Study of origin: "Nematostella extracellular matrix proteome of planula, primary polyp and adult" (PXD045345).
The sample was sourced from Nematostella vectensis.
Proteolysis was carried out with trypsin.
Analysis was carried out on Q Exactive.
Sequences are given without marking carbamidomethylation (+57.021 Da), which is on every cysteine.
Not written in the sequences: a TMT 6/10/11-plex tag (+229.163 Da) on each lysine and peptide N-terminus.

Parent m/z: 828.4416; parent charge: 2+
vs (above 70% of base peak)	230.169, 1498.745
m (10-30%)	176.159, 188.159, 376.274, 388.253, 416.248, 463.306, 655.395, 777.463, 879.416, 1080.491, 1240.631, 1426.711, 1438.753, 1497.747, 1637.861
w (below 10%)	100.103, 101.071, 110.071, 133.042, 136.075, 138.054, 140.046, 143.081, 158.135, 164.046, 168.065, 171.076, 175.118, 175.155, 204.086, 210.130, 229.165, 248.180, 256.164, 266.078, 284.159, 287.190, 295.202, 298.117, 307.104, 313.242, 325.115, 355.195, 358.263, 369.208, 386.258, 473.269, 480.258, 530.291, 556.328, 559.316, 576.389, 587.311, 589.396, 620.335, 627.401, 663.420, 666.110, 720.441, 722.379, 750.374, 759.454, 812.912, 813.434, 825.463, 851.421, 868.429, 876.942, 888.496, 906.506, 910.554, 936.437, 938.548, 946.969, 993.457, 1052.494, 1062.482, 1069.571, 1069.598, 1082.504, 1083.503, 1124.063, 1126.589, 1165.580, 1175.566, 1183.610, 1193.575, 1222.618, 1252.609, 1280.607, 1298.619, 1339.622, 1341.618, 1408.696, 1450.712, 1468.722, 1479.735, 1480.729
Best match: WGGGYEGGSISK
Confidence in the match: 0.99
Other possibilities: none in contention
Theoretical neutral mass: 1654.8721 Da
Error: -2.1 ppm
Cleavages seen: 11 of 11
Source protein: Diacylglycerol kinase (NEMVEDRAFT_v1g184530, A7S1H8)
Order taken from the database: none
Annotated peaks:
376.274: y1
463.306: y2
576.389: y3
663.420: y4
720.441: y5
777.463: y6
906.506: y7
1069.571: y8
1126.589: y9
1183.610: y10
1240.631: y11
416.248: b1
473.269: b2
530.291: b3
587.311: b4
750.374: b5
879.416: b6
936.437: b7
993.457: b8
1080.491: b9
1193.575: b10
1280.607: b11
358.263: y1-18
759.454: y6-18
888.496: y7-18
1222.618: y11-18
1062.482: b9-18
1175.566: b10-18
388.253: a1
559.316: a4
722.379: a5
851.421: a6
1052.494: a9
1165.580: a10
1252.609: a11
136.075: imm(Y)
230.169: intact tag